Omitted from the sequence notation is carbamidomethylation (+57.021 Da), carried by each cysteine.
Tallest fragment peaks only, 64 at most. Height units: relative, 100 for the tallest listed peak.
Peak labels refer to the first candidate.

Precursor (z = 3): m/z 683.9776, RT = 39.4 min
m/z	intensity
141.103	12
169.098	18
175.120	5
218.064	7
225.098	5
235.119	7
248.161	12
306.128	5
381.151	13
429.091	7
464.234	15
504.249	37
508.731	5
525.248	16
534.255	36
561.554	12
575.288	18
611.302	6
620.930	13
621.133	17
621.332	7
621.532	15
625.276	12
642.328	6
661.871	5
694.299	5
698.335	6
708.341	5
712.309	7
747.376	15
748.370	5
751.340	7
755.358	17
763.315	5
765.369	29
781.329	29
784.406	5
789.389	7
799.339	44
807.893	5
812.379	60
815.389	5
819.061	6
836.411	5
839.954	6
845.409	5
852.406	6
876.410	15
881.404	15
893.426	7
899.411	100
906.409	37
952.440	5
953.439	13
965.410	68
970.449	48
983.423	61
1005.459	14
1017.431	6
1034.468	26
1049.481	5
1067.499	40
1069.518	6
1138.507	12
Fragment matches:
  248.161 y2
  464.234 y4
  611.302 y5
  698.335 y6
  755.358 y7
  812.379 y8
  899.411 y9
  970.449 y10
  1067.499 y11
  534.255 y11^2
  381.151 b4
  625.276 b6
  712.309 b7
  799.339 b8
  983.423 b10
  881.404 y9-H2O
  952.440 y10-H2O
  1049.481 y11-H2O
  525.248 y11-H2O^2
  694.299 b7-H2O
  781.329 b8-H2O
  965.410 b10-H2O
  141.103 internal PA-CO
  169.098 internal PA
  235.119 internal HP
Suggested sequence: AGDHPFSSPSPASGGSFSETK, probability 99%
Modified residues: none | Mass error: +1.7 ppm | Intensity explained: 61% | Bond coverage: 13 of 20 | Protein: DNA cross-link repair 1A protein (DCLRE1A, Q6PJP8) | Protein's organism: Homo sapiens | Neutral mass: 2048.911 Da

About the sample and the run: The sample under study is from Homo sapiens. Protease for the digest: trypsin. Precursor fragmentation: HCD.